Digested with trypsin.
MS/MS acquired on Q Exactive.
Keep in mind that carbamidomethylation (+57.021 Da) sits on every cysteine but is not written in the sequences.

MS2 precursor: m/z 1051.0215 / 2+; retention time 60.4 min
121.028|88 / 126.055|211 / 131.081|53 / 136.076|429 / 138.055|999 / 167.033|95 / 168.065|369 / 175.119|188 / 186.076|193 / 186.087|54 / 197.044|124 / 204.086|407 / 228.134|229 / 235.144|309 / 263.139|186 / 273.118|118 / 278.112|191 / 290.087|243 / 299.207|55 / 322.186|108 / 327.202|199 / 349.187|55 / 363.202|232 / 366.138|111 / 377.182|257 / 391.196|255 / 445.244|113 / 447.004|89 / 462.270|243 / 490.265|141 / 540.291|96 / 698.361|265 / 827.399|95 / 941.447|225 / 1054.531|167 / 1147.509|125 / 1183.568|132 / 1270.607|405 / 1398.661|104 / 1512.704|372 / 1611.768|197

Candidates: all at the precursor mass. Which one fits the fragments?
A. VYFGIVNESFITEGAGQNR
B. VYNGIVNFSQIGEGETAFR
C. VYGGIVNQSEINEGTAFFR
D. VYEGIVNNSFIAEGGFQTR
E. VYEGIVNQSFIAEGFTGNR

The answer is VYGGIVNQSEINEGTAFFR, option C. In terms of matched b and y ions, the counts are 2 for A, 4 for B, 15 for C, 2 for D and 2 for E.

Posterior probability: 99%
Explained peaks: 136.076 (imm. Y) | 1270.607 (y11) | 1512.704 (y13) | 235.144 (a2) | 698.361 (y6) | 377.182 (b4) | 391.196 (int. YGGI) | 462.270 (a5) | 228.134 (int. IN) | 941.447 (y8) | 327.202 (int. IVN) | 1611.768 (y14) | 278.112 (int. YGG) | 175.119 (y1) | 263.139 (b2) | 1054.531 (y9) | 490.265 (b5) | 1183.568 (y10) | 322.186 (y2) | 1398.661 (y12) | 540.291 (y4) | 827.399 (y7) | 349.187 (a4)